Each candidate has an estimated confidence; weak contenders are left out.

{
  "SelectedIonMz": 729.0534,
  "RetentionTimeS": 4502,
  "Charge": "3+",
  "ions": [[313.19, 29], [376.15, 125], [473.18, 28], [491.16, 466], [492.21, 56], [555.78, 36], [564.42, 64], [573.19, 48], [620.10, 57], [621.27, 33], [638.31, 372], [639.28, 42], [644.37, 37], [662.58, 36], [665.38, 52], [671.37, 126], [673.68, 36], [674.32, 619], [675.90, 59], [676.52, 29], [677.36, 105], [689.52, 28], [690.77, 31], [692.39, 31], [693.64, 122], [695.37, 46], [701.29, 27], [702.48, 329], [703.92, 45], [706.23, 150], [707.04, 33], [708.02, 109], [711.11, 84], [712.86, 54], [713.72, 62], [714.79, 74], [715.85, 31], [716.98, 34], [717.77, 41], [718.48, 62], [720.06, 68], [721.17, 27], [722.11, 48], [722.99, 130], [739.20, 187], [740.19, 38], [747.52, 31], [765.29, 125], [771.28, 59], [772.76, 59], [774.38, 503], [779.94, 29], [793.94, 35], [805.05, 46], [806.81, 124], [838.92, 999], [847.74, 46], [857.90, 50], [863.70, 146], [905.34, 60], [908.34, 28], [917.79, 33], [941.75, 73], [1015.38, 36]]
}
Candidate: (tmt)-TTPLEGTSEMAVTFDK(tmt) (prob. 0.90)
Mods: a TMT 6/10/11-plex tag on the N-terminus and a TMT 6/10/11-plex tag on K16 | Molecular formula: C90[13C]8H159N19[15N]2O32S | Calculated monoisotopic mass: 2184.1390 Da | Mass error: -0.3 ppm | Share of listed intensity explained: 58% | Bonds covered: 7 of 15 | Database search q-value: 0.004 | Protein: Complement C1q tumor necrosis factor-related protein 4 (C1qtnf4, Q8R066) | Species: Mus musculus
Annotation:
y1	376.15
y2	491.16
y3	638.31
y4	739.20
y11++	708.02
b5	771.28
b9++	573.19
b11++	674.32
b13++	774.38
b15++	905.34
y2-H2O	473.18
b13-H2O++	765.29
b14-H2O++	838.92
p-H2O+++	722.99
y2 M+1	492.21
y3 M+1	639.28
y4 M+1	740.19

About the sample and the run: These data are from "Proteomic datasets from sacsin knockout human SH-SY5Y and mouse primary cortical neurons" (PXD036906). The sample was taken from Mus musculus. Enzyme: trypsin. The fragments were produced by CID. MS2 resolution: low (0.5 m/z tolerance).